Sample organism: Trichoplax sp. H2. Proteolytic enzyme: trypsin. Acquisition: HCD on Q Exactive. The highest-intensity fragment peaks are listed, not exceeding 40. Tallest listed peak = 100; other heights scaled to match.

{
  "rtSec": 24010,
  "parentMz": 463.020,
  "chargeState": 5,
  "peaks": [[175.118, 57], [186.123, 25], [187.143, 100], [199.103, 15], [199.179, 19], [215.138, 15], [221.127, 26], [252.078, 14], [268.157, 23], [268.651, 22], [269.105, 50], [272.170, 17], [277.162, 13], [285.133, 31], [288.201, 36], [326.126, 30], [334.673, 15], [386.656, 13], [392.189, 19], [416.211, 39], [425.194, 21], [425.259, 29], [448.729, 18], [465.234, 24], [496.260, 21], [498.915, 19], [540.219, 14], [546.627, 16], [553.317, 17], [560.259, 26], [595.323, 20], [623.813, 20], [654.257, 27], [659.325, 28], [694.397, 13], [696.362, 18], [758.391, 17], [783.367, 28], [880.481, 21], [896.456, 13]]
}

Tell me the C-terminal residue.
R, that is, arginine.

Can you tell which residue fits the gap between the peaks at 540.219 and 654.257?
Observed 114.038, residue mass 114.043, matched to asparagine (N).

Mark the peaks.
175.118 y(1), 288.201 y(2), 425.259 y(3), 553.317 y(4), 277.162 y(4)^2, 334.673 y(5)^2, 783.367 y(6), 392.189 y(6)^2, 896.456 y(7), 448.729 y(7)^2, 623.813 y(10)^2, 416.211 y(10)^3, 465.234 y(11)^3, 498.915 y(12)^3, 269.105 b(2), 326.126 b(3), 425.194 b(4), 540.219 b(5), 654.257 b(6), 268.651 y(4)-NH3^2, 285.133 int(FH)

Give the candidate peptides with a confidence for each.
#1 MHGVDNYTFHNVLDDQHIR (0.99)

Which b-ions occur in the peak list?
b2, b3, b4, b5 and b6.

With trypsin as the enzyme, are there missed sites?
The peptide contains none.

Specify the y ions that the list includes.
y1, y2, y3, y4, y5, y6, y7, y10, y11 and y12.